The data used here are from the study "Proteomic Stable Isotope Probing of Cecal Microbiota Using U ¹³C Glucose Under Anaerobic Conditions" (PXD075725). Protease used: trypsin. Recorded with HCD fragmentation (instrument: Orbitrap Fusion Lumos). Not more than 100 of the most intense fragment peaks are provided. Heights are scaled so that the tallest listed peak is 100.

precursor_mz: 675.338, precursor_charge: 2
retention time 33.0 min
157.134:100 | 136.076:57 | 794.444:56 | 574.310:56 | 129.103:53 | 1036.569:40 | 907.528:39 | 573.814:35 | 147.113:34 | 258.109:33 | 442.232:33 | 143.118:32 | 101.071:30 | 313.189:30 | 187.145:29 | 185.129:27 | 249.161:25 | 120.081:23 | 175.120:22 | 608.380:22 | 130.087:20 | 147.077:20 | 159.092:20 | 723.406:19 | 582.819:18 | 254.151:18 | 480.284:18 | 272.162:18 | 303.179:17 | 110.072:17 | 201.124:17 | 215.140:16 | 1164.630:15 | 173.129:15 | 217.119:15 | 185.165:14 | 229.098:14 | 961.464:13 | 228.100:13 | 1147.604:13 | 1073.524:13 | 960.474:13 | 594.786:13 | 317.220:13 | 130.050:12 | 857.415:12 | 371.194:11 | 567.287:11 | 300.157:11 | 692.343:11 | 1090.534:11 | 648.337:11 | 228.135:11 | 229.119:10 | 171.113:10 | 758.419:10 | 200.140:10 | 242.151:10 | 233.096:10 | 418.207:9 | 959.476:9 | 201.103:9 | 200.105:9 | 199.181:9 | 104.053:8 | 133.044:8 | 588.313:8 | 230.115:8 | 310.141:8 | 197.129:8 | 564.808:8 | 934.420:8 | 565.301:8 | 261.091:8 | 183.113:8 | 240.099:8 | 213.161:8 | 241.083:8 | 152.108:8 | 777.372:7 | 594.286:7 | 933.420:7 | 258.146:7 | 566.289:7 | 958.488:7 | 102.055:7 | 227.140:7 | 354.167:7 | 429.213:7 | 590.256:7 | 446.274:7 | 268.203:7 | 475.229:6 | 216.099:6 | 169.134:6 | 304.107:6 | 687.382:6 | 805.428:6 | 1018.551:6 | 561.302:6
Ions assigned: y_1 175.120; y_2 303.179; y_3 418.207; y_4 475.229; y_5 588.313; y_6 687.382; y_7 758.419; y_10 1073.524; a_2 249.161; imm(Q) 101.071; imm(E) 102.055; imm(Y) 136.076
ID: YIDEAAVIGDQR 0.90
Modifications: none
Formula: C58H92N16O21
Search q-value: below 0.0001
Residues whose order the peaks leave open: Y1-I2, D3-A5
Likely also present: AIQEIADKYGLK [z=2] - y_1 147.113; b_2 185.129; b_3 313.189; y_3 317.220; b_4 442.232; y_4 480.284; y_5 608.380; y_6 723.406; y_7 794.444; y_8 907.528; y_9 1036.569; y_10 1164.630